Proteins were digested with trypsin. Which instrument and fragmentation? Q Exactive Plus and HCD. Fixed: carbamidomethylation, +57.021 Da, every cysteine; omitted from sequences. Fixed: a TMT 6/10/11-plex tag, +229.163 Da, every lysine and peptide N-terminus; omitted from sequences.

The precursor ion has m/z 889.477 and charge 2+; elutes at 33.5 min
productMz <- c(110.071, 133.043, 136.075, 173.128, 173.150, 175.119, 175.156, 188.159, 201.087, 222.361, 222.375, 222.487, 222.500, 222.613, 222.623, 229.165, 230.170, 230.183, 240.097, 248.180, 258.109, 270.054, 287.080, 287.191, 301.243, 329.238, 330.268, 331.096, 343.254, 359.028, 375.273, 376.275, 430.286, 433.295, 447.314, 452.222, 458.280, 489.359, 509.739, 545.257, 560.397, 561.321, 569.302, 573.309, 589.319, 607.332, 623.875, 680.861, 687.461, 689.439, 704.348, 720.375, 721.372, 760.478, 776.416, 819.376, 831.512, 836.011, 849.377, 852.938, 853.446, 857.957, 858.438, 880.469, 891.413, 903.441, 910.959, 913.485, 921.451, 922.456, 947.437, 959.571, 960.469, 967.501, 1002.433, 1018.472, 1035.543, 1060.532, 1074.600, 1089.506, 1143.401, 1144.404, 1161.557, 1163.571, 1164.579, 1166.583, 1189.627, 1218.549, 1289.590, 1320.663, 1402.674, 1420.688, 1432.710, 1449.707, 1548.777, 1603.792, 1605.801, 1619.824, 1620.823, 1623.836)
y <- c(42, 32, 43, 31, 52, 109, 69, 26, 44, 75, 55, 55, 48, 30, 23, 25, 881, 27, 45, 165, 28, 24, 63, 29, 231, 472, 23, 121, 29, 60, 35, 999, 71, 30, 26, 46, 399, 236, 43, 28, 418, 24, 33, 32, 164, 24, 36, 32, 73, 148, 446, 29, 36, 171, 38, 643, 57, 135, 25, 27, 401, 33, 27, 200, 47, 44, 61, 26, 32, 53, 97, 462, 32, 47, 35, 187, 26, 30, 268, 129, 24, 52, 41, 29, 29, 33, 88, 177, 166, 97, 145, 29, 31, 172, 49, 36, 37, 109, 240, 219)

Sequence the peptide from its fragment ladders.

Neutral precursor mass: 1776.939 Da, from m/z 889.477 at charge 2+.

y ladder (C-terminus first), start = water + proton (19.018):
y1 376.275: +357.257 = K(+229.16)
y2 489.359: +113.084 = L/I
y3 560.397: +71.038 = A
y4 689.439: +129.042 = E
y5 760.478: +71.039 = A
y6 831.512: +71.034 = A
y ion 959.571: +128.059 = a gap, perhaps Q, or A + G
y ion 1074.600: +115.029 = D
y ion 1189.627: +115.027 = D
y ion 1320.663: +131.036 = M
y ion 1449.707: +129.044 = E
From: last y ion; to: whole peptide (MH+); difference: 328.24 = V with the terminal +229.16

From a start of one proton (1.007), the b ions read from the N-terminal end:
b1 329.238: +328.231 = V with the terminal +229.16
b2 458.280: +129.042 = E
b3 589.319: +131.039 = M
b4 704.348: +115.029 = D
b5 819.376: +115.028 = D
b ion 947.437: +128.061 = a gap, perhaps Q, or A + G
b ion 1018.472: +71.035 = A
b ion 1089.506: +71.034 = A
b ion 1218.549: +129.043 = E
b ion 1289.590: +71.041 = A
b ion 1402.674: +113.084 = L/I
From the final b ion to the whole peptide (MH+ minus water): 357.26 = K(+229.16)

These singly charged ions give only part of the sequence: VEMDD[gap 128.061]AAEALK. Any L could be I.

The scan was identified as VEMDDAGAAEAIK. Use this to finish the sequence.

128.061 Da is AG, whose residues add up to 128.059.
The whole peptide comes to 1776.933 Da, against 1776.939 measured.

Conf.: 99%
Annotation: y1+ 376.275, y2+ 489.359, y3+ 560.397, y4+ 689.439, y5+ 760.478, y6+ 831.512, y8+ 959.571, y9+ 1074.600, y10+ 1189.627, y11+ 1320.663, y12+ 1449.707, b1+ 329.238, b2+ 458.280, b3+ 589.319, b4+ 704.348, b5+ 819.376, b7+ 947.437, b8+ 1018.472, b9+ 1089.506, b10+ 1218.549, b11+ 1289.590, b12+ 1402.674, a1+ 301.243, a2+ 430.286, a3+ 561.321, prec-H2O++ 880.469, internal AE 201.087, intact tag 230.170